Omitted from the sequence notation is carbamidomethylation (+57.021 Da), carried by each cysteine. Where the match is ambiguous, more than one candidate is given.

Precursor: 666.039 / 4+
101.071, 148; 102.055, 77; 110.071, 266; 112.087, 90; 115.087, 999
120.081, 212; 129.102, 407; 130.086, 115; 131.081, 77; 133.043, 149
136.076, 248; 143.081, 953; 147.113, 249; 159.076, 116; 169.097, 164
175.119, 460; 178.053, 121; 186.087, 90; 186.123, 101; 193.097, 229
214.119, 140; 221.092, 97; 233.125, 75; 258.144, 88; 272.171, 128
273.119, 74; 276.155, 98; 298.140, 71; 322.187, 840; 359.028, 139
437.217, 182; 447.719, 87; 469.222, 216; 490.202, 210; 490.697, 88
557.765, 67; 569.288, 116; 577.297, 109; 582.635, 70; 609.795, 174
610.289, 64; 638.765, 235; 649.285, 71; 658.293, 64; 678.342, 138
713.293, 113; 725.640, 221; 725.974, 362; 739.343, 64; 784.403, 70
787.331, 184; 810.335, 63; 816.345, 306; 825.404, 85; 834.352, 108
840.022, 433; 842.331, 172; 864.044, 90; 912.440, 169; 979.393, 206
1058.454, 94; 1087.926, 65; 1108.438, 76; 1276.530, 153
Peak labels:
115.087  a2
143.081  b2
175.119  y1
840.022  y21^3+
725.974  y17^3+ M+1
816.345  y20^3+
110.071  H immonium
136.076  Y immonium
638.765  y10^2+
725.640  y17^3+
469.222  y3
490.202  y7^2+
979.393  y7
787.331  y19^3+
842.331  y6
169.097  int PA
1276.530  y10
133.043  C(cam) immonium
101.071  Q immonium
214.119  b3
159.076  int AS
713.293  y5
186.123  a3
186.087  int GQ
112.087  R-NH3 immonium
102.055  E immonium
131.081  int AS-CO
1108.438  y8
273.119  int SGQ
298.140  int PAE
Call: AAASGQPRPEMQCPAEHEEDMYR isolated at M+1
Reliability: strong, 90%
PTMs: only the fixed ones; Chemical formula: C108H166N34O39S3; Intensity explained: 60%; Cleavages seen: 11 of 22; Measured neutral mass: 2660.127 Da (M+1 peak); Residues the ladder does not order: G5-Q6, P7-C13, P14-A15, E19-D20, M21-Y22

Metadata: Organism of origin: Homo sapiens. Recorded for this sample: strain: primary erythroid progenitor (CFU-E) cells; material: whole cell lysate; clinical group: healthy donor; treatment: unstimulated, growth factor deprived; method: label-free LC-MS/MS, Q Exactive. Enzymatic digestion was performed using trypsin. Spectra were acquired by HCD fragmentation.